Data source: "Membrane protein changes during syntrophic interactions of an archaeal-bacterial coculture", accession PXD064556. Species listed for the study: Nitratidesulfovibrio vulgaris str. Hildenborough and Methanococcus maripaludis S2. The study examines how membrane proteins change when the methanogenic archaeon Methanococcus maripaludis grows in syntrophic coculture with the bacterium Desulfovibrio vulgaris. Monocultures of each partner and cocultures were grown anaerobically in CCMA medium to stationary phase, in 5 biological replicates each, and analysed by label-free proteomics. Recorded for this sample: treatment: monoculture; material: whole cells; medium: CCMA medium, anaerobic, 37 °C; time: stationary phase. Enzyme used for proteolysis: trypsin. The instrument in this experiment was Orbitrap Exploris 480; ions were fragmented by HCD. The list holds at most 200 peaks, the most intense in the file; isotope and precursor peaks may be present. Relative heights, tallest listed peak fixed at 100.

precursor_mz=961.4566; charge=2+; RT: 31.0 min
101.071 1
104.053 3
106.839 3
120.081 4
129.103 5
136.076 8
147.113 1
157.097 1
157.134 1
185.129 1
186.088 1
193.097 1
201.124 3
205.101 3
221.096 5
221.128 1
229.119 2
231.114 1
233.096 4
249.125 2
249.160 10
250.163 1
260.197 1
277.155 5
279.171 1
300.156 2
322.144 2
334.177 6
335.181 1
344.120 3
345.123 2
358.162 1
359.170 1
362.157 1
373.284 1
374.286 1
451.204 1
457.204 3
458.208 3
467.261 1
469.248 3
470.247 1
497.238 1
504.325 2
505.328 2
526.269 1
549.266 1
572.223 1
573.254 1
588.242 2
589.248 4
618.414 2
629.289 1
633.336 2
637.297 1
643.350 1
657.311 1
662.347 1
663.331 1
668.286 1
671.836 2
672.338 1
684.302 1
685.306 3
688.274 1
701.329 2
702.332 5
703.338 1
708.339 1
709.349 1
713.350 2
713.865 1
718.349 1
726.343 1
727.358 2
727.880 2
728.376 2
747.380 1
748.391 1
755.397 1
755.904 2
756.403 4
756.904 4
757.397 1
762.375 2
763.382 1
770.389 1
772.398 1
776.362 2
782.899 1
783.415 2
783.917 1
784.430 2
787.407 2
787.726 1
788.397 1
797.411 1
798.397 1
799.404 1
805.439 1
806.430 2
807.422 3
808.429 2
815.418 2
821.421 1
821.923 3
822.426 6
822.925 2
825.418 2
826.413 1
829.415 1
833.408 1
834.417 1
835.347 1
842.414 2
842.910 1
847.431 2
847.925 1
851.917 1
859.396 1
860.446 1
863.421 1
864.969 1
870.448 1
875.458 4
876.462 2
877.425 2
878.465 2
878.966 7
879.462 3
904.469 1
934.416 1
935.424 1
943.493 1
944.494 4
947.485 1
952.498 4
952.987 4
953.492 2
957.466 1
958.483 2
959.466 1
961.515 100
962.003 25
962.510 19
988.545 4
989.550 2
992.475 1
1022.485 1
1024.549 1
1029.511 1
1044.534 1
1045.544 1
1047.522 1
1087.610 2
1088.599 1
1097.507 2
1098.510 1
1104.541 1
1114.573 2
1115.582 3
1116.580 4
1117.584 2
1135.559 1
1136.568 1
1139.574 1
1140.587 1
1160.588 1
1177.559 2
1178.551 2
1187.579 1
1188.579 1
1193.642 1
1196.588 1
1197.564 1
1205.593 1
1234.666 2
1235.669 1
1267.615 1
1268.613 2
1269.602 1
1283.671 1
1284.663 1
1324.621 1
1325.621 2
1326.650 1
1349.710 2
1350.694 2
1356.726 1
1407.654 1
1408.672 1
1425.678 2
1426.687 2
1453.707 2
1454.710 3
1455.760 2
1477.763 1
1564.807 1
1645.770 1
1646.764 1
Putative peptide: YLGYGTAVKADEGQFTMA
Probability: 99%
PTMs: none
Theoretical neutral mass: 1920.8928 Da
Bond coverage: 13 of 17
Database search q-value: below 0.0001
Source protein: Selenium-binding protein (MMP1302, Q6LXP7)
Residues: 64-81
Organism: Methanococcus maripaludis
Residues the ladder does not order: Y1-L2, G5-T6, K9-A10, M17-A18
Interpreted peaks:
- imm Q, 101.071
- imm M, 104.053
- imm F, 120.081
- imm Y, 136.076
- y2, 221.096
- a2, 249.160
- a2 M+1, 250.163
- b2, 277.155
- y3, 322.144
- b3, 334.177
- b3 M+1, 335.181
- y4-H2O, 451.204
- a4, 469.248
- a4 M+1, 470.247
- b4, 497.238
- b6-H2O, 637.297
- b13++, 663.331
- b7-H2O, 708.339
- y14++, 713.350
- b14-H2O++, 718.349
- b7, 726.343
- b14++, 727.358
- b8, 825.418
- b16-H2O++, 842.414
- b16-H2O++ M+1, 842.910
- b10, 1024.549
- y10, 1097.507
- y10 M+1, 1098.510
- b11, 1139.574
- b11 M+1, 1140.587
- y11, 1196.588
- y12, 1267.615
- b12, 1268.613
- b13, 1325.621
- y14-H2O, 1407.654
- y14, 1425.678
- y14 M+1, 1426.687
- b14, 1453.707
- b14 M+1, 1454.710
- y16, 1645.770
- y16 M+1, 1646.764